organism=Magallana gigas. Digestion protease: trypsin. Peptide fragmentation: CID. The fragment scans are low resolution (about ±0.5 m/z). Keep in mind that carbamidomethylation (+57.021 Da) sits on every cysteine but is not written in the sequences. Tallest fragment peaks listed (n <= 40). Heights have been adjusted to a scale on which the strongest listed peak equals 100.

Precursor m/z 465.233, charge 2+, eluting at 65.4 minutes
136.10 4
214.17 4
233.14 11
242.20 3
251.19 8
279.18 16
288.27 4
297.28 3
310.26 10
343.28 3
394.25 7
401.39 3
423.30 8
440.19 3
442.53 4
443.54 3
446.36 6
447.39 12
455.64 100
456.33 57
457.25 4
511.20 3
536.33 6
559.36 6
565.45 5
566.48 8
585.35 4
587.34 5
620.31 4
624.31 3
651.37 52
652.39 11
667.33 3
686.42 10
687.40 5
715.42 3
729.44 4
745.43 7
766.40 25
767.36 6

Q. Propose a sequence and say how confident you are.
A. YDDLLYK
Confidence in the match: 99%
Also possible: none in contention

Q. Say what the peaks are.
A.
251.19 a(2)
279.18 b(2)
310.26 y(2)
394.25 b(3)
423.30 y(3)
456.33 p-H2O++
536.33 y(4)
620.31 b(5)
651.37 y(5)
652.39 y(5) M+1
766.40 y(6)
767.36 y(6) M+1

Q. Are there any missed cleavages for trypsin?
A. None were missed.

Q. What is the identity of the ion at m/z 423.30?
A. m/z 423.30 is due to y(3), that is, the last 3 residues (LYK), charge 1+.

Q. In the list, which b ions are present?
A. b2, b3 and b5.